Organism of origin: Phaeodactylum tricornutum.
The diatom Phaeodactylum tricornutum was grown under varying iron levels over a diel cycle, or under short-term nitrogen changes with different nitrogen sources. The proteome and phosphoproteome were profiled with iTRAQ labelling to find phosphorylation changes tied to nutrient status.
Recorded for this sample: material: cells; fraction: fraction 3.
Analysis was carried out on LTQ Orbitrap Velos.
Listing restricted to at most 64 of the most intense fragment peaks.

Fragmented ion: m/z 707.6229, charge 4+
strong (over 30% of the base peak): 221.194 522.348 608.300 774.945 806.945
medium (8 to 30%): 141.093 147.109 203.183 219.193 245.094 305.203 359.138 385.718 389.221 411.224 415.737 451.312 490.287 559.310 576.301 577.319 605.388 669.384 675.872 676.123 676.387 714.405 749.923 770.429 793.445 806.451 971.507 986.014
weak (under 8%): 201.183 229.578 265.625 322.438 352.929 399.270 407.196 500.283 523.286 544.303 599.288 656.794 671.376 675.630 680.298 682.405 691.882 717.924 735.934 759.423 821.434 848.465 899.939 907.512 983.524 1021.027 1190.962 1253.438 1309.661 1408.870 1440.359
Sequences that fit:
1) [iTRAQ8plex]-ANSVTAM[Oxidation]K[iTRAQ8plex]ANPM[Oxidation]GGSTM[Oxidation]AK[iTRAQ8plex]	0.80
2) [iTRAQ8plex]-ANSVTAM[Oxidation]K[iTRAQ8plex]ANP[Oxidation]MGGSTM[Oxidation]AK[iTRAQ8plex]	0.15
Measured neutral mass: 2826.462 Da
Peak labels under the best match: 451.312: y1, 522.348: y2, 669.384: y3, 770.429: y4, 385.718: y4++, 971.507: y7, 608.300: y9++, 490.287: b2, 577.319: b3, 676.387: b4, 848.465: b6, 714.405: b8++, 749.923: b9++, 806.945: b10++, 986.014: b14++, 605.388: y3-CH4SO, 907.512: y7-CH4SO, 576.301: y9-CH4SO++, 599.288: y9-H2O++, 559.310: b3-H2O, 759.423: b5-H2O, 245.094: int(PM[Oxidation]), 359.138: int(NPM[Oxidation])